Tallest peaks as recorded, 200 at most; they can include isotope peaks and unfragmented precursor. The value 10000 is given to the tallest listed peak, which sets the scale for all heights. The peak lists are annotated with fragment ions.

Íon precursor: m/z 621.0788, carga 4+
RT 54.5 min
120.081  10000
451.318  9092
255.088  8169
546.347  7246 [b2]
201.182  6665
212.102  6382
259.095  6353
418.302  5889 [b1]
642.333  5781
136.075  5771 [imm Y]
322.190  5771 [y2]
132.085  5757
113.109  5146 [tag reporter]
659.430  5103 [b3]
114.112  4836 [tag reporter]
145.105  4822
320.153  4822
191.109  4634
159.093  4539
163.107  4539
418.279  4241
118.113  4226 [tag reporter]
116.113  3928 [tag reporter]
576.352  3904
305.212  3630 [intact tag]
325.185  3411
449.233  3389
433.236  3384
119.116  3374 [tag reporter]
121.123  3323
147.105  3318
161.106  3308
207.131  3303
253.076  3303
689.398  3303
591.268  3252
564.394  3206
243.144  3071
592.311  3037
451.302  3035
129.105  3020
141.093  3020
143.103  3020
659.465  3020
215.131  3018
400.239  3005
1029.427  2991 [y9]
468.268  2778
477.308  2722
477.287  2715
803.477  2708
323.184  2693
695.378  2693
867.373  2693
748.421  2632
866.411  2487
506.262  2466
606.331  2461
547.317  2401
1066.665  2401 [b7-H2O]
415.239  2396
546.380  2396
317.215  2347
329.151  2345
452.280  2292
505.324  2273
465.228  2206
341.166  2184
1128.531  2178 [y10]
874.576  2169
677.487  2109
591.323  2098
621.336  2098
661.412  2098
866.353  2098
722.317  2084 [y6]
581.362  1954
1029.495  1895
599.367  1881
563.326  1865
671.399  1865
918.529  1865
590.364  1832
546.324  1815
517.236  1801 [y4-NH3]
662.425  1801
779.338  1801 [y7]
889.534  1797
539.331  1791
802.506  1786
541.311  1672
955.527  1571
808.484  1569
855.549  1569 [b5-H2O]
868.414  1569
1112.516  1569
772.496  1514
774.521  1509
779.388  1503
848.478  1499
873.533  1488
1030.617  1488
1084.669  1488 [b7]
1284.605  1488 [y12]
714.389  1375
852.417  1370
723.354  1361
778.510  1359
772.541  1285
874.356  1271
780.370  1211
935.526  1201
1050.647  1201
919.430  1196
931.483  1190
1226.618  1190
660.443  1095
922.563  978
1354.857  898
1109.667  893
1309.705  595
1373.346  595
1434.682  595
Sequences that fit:
* [iTRAQ8plex]-IQLLTPNIGVVYSGMGPDFR, probability 0.99
Modifications: an iTRAQ 8-plex tag on the N-terminus; Theoretical neutral mass: 2480.3404 Da; Error: -21.9 ppm; Explained intensity: 21%; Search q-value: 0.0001

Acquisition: Sample organism: Arachis hypogaea. Protein cleavage by trypsin. Instrument used: TripleTOF 5600.